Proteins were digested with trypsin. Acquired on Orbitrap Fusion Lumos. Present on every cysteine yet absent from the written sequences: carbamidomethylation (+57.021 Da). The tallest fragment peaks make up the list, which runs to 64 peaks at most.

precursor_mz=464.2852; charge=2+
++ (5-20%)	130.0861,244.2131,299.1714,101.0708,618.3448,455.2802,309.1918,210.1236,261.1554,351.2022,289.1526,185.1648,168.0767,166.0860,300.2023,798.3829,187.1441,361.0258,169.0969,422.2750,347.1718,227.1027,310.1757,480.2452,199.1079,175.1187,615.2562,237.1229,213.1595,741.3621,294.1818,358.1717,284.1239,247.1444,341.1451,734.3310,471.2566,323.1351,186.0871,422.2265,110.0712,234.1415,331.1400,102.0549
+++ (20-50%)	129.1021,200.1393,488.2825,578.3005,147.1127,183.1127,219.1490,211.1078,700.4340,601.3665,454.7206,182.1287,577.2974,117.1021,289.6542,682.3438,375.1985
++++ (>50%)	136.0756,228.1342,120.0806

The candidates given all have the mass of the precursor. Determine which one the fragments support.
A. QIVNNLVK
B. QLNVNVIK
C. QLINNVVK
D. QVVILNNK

Option D.

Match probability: 99%
Peak labels: 101.0708 (a1), 129.1021 (y1-H2O), 130.0861 (y1-NH3), 147.1127 (y1), 200.1393 (a2), 210.1236 (b2-H2O), 211.1078 (b2-NH3), 228.1342 (b2), 261.1554 (y2), 309.1918 (b3-H2O), 310.1757 (b3-NH3), 358.1717 (y3-NH3), 375.1985 (y3), 422.2750 (b4-H2O), 455.2802 (precursor-H2O++), 471.2566 (y4-NH3), 488.2825 (y4), 601.3665 (y5), 700.4340 (y6)